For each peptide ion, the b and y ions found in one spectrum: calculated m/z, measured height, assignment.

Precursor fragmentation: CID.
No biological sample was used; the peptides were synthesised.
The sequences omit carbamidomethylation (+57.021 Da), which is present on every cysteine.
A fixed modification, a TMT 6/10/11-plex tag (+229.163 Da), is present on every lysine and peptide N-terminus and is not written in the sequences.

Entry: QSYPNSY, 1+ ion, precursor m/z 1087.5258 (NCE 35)
```text
[358.2288, 8%] "b1"
[445.2608, 37%] "b2"
[480.2089, 6%] "y4"
[608.3242, 100%] "b3"
[643.2722, 5%] "y5"
[705.3769, 3%] "b4"
[819.4199, 20%] "b5"
[906.4518, 29%] "b6"
```

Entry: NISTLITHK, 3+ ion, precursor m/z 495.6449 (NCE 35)
```text
[257.1710, 66%] "y2(2+)"
[307.6948, 59%] "y3(2+)"
[344.2131, 3%] "b1"
[364.2368, 18%] "y4(2+)"
[376.2757, 100%] "y1"
[420.7789, 4%] "y5(2+)"
[457.2972, 6%] "b2"
[471.3027, 1%] "y6(2+)"
[513.3347, 98%] "y2"
[514.8187, 25%] "y7(2+)"
[544.3292, 4%] "b3"
[555.3295, 20%] "b8(2+)"
[571.3608, 2%] "y8(2+)"
[614.3823, 98%] "y3"
[645.3769, 40%] "b4"
[727.4664, 13%] "y4"
[758.4610, 88%] "b5"
[871.5450, 40%] "b6"
[972.5927, 24%] "b7"
```

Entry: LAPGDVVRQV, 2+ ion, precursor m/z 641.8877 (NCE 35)
```text
[343.2543, 44%] "b1"
[386.7192, 11%] "y7(2+)"
[402.2459, 3%] "y3"
[414.2914, 60%] "b2"
[435.2456, 1%] "y8(2+)"
[470.7642, 1%] "y9(2+)"
[501.3144, 8%] "y4"
[511.3441, 3%] "b3"
[519.3189, 62%] "b8(2+)"
[568.3656, 3%] "b4"
[583.3481, 34%] "b9(2+)"
[600.3828, 100%] "y5"
[683.3926, 97%] "b5"
[715.4097, 2%] "y6"
[772.4312, 3%] "y7"
[782.4610, 18%] "b6"
[869.4839, 72%] "y8"
[881.5294, 15%] "b7"
[940.5211, 41%] "y9"
```

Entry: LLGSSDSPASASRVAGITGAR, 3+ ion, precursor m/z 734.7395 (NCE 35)
```text
[343.2543, 7%] "b1"
[404.2252, 1%] "y4"
[456.3383, 5%] "b2"
[513.3598, 3%] "b3"
[529.8069, 2%] "y11(2+)"
[574.3307, 4%] "y6"
[600.3918, 2%] "b4"
[645.3679, 3%] "y7"
[657.3679, 3%] "y14(2+)"
[687.4238, 2%] "b5"
[700.8839, 100%] "y15(2+)"
[744.4363, 4%] "y8"
[758.3973, 2%] "y16(2+)"
[779.4254, 1%] "b14(2+)"
[801.9133, 3%] "y17(2+)"
[802.4508, 36%] "b6"
[814.9439, 3%] "b15(2+)"
[843.4547, 1%] "b16(2+)"
[845.4294, 2%] "y18(2+)"
[873.9401, 13%] "y19(2+)"
[889.4828, 5%] "b7"
[899.9966, 3%] "b17(2+)"
[900.5374, 2%] "y9"
[930.4821, 25%] "y20(2+)"
[950.5205, 2%] "b18(2+)"
[979.0312, 7%] "b19(2+)"
[986.5356, 7%] "b8"
[987.5694, 5%] "y10"
[1014.5498, 14%] "b20(2+)"
[1057.5728, 2%] "b9"
[1215.6418, 1%] "b11"
```

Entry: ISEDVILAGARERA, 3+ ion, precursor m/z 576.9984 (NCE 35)
```text
[246.1561, 8%] "y2"
[343.2543, 4%] "b1"
[478.7854, 4%] "y9(2+)"
[528.3196, 100%] "y10(2+)"
[559.3289, 8%] "b3"
[585.8331, 8%] "y11(2+)"
[650.3544, 4%] "y12(2+)"
[659.3583, 8%] "y6"
[674.3558, 64%] "b4"
[677.8983, 12%] "b11(2+)"
[693.8704, 32%] "y13(2+)"
[730.3954, 4%] "y7"
[742.4196, 36%] "b12(2+)"
[773.4243, 52%] "b5"
[886.5083, 36%] "b6"
```

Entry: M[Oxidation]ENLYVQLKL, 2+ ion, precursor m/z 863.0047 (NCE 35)
```text
[377.2056, 8%] "b1"
[415.2891, 1%] "y5(2+)"
[489.3598, 29%] "y2"
[496.8207, 3%] "y6(2+)"
[506.2482, 16%] "b2"
[602.4438, 27%] "y3"
[610.3842, 1%] "y8(2+)"
[620.2911, 10%] "b3"
[674.9055, 6%] "y9(2+)"
[730.5024, 41%] "y4"
[733.3752, 26%] "b4"
[797.4574, 100%] "b9(2+)"
[829.5709, 30%] "y5"
[896.4385, 15%] "b5"
[992.6342, 29%] "y6"
[995.5070, 19%] "b6"
[1105.7183, 10%] "y7"
[1123.5656, 10%] "b7"
[1219.7612, 24%] "y8"
[1236.6495, 10%] "b8"
[1348.8037, 13%] "y9"
```

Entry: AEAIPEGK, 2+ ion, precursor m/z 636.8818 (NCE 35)
```text
[301.2073, 5%] "b1"
[376.2757, 5%] "y1"
[430.2499, 16%] "b2"
[433.2972, 24%] "y2"
[501.2870, 36%] "b3"
[562.3398, 3%] "y3"
[614.3711, 83%] "b4"
[659.3926, 100%] "y4"
[711.4238, 1%] "b5"
[772.4766, 11%] "y5"
[840.4664, 12%] "b6"
[843.5137, 14%] "y6"
[897.4879, 2%] "b7"
[972.5563, 6%] "y7"
```

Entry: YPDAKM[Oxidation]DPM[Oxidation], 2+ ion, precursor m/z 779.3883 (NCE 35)
```text
[263.1060, 1%] "y2"
[393.2336, 6%] "b1"
[583.2751, 1%] "y8(2+)"
[605.3132, 13%] "b3"
[648.3389, 100%] "b7(2+)"
[953.4634, 7%] "y6"
[1165.5431, 5%] "y8"
[1295.6707, 3%] "b7"
```

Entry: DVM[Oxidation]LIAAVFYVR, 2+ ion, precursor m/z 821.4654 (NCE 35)
```text
[345.1971, 50%] "b1"
[444.2656, 50%] "b2"
[754.4246, 100%] "y6"
```

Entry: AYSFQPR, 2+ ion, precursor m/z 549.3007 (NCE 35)
```text
[175.1190, 4%] "y1"
[272.1717, 12%] "y2"
[301.2073, 16%] "b1"
[400.2303, 2%] "y3"
[464.2707, 19%] "b2"
[551.3027, 6%] "b3"
[634.3307, 20%] "y5"
[698.3711, 32%] "b4"
[797.3940, 44%] "y6"
[826.4297, 100%] "b5"
[923.4824, 5%] "b6"
```

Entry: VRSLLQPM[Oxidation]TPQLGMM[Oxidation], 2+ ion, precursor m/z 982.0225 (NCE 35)
```text
[636.3708, 5%] "b9(2+)"
[685.4558, 5%] "b4"
[692.3106, 33%] "y6"
[748.9265, 10%] "b11(2+)"
[793.3583, 5%] "y7"
[798.5399, 19%] "b5"
[805.4685, 33%] "b12(2+)"
[817.9068, 19%] "y14(2+)"
[833.9792, 76%] "b13(2+)"
[899.4995, 48%] "b14(2+)"
[926.5984, 100%] "b6"
[1037.4464, 29%] "y9"
[1170.6866, 5%] "b8"
[1271.7343, 14%] "b9"
```

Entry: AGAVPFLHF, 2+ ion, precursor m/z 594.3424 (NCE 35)
```text
[301.2073, 1%] "b1"
[303.1452, 28%] "y2"
[358.2288, 1%] "b2"
[416.2292, 5%] "y3"
[429.2659, 7%] "b3"
[511.8029, 83%] "b8(2+)"
[528.3343, 49%] "b4"
[563.2977, 4%] "y4"
[625.3871, 1%] "b5"
[660.3504, 20%] "y5"
[759.4188, 1%] "y6"
[772.4555, 29%] "b6"
[885.5396, 100%] "b7"
[887.4774, 4%] "y8"
```